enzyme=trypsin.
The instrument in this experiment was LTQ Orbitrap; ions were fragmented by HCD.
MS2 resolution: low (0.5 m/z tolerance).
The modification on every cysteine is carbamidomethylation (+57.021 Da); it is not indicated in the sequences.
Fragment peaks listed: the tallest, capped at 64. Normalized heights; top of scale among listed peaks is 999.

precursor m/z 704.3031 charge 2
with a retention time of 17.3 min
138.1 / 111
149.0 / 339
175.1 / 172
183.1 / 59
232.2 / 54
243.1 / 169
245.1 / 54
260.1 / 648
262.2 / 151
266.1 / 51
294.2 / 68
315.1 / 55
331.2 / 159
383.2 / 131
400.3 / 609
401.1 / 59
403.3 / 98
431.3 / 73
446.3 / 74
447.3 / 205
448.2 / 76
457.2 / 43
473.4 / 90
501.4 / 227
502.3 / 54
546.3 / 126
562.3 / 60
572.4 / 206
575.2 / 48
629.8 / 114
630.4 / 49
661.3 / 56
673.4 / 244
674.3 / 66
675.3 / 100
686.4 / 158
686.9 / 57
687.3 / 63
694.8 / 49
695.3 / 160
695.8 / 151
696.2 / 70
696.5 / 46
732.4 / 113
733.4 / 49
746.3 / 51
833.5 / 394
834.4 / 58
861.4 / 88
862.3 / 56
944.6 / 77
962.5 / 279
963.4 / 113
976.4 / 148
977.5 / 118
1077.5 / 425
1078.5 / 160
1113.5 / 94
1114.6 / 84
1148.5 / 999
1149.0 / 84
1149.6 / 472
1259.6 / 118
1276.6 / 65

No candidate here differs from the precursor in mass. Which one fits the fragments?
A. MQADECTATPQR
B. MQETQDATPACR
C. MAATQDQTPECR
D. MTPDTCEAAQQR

Option A. A count of matched b and y ions gives 14 for A, 7 for B, 4 for C and 9 for D.

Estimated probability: 99%
Peak annotations:
175.1  y1
400.3  y3
501.4  y4
572.4  y5
673.4  y6
833.5  y7
962.5  y8
1077.5  y9
1148.5  y10
1276.6  y11
260.1  b2
331.2  b3
446.3  b4
575.2  b5
383.2  y3-NH3
944.6  y8-H2O
1259.6  y11-NH3
629.8  y11-H2O++
243.1  b2-NH3
232.2  a2
695.3  prec-H2O++
401.1  y3 M+1
502.3  y4 M+1
674.3  y6 M+1
834.4  y7 M+1
963.4  y8 M+1
1078.5  y9 M+1